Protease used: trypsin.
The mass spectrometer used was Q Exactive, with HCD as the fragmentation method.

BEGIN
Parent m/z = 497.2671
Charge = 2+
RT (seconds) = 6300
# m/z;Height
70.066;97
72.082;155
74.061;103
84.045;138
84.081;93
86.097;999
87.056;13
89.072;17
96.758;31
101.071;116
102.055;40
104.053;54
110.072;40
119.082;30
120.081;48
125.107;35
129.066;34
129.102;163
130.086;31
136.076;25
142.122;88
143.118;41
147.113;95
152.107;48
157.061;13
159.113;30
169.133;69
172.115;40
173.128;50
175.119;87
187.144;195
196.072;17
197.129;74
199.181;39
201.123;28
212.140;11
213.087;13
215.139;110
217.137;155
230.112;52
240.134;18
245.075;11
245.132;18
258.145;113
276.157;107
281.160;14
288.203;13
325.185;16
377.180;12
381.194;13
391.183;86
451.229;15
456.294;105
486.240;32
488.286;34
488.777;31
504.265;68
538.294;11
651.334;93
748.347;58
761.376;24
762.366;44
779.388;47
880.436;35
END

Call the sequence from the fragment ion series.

For the precursor at m/z 497.2671 in charge state 2+, the neutral mass is 992.520 Da.

Reading the y ions from the C-terminus, with water plus a proton (19.018) as the start:
y1 147.113: +128.095 = K
y2 276.157: +129.044 = E
y3 391.183: +115.026 = D
y4 504.265: +113.082 = L/I
y5 651.334: +147.069 = F
y6 779.388: +128.054 = Q
y7 880.436: +101.048 = T
Delta (MH+ - last y): 113.09 = L/I

The peptide comes out as LTQFIDEK, calculated mass 992.518 Da. The masses do not tell L from I, so that choice is not read from the ladders.

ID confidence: 99%
Explained peaks:
- y1, 147.11
- y2, 276.16
- y3, 391.18
- y4, 504.27
- y5, 651.33
- y6, 779.39
- y7, 880.44
- b2, 215.14
- y1-H2O, 129.10
- y1-NH3, 130.09
- y2-H2O, 258.15
- y6-H2O, 761.38
- y6-NH3, 762.37
- y6-H2O²⁺, 381.19
- b2-H2O, 197.13
- b3-H2O, 325.19
- a2, 187.14
- int TQ, 230.11
- int DE, 245.08
- int TQF, 377.18
- T immonium, 74.06
- E-H2O immonium, 84.05
- K-NH3 immonium, 84.08
- L/I immonium, 86.10
- Q immonium, 101.07
- E immonium, 102.06
- F immonium, 120.08